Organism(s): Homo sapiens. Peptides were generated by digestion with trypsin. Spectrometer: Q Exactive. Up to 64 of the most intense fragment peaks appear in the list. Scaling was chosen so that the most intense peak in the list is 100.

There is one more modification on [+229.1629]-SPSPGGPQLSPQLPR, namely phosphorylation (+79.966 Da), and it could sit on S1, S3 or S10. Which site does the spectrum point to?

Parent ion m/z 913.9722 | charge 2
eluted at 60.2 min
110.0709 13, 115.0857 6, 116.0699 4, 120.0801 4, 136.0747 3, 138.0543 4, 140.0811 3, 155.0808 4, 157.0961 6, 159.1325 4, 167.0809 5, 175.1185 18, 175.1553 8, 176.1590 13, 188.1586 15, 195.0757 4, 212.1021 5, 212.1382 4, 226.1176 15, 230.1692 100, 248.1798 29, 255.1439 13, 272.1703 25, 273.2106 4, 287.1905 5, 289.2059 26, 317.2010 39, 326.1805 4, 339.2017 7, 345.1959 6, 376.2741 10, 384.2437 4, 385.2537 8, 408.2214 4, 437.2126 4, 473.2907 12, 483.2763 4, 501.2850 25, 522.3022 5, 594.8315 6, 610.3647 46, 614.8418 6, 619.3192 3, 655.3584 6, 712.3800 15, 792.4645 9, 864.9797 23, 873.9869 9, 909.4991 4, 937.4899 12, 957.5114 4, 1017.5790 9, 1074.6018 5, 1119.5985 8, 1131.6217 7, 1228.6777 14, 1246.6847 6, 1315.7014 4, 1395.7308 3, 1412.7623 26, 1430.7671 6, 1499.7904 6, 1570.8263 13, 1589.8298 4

On the basis of b3 at 501.2850, b6 at 712.3800 and b8 at 937.4899, the site that fits is S10, not S3. Compatible with b1 at 317.2010, b3 at 501.2850 and b6 at 712.3800: S10. Not compatible: S1. The modification is on S10: [+229.1629]-SPSPGGPQLS[+79.9663]PQLPR.

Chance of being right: 99%
Labelled peaks: y1 (175.1185), y2 (272.1703), y3 (385.2537), y5 (610.3647), b1 (317.2010), b3 (501.2850), b5 (655.3584), b6 (712.3800), b8 (937.4899), y2-NH3 (255.1439), y7-H3PO4 (792.4645), y7-NH3 2+ (437.2126), y9-H3PO4 (1017.5790), y10-H3PO4 (1074.6018), y11-H3PO4 (1131.6217), y12-H3PO4 (1228.6777), y12-H3PO4 2+ (614.8418), y13-H3PO4 (1315.7014), y14-H3PO4 (1412.7623), b3-H2O (483.2763), b10-H3PO4 (1119.5985), a1 (289.2059), a3 (473.2907), a8 (909.4991), precursor-H3PO4 2+ (864.9797), int PG (155.0808), int PGG (212.1021), int PQ (226.1176), int PQL (339.2017), whole tag (230.1692)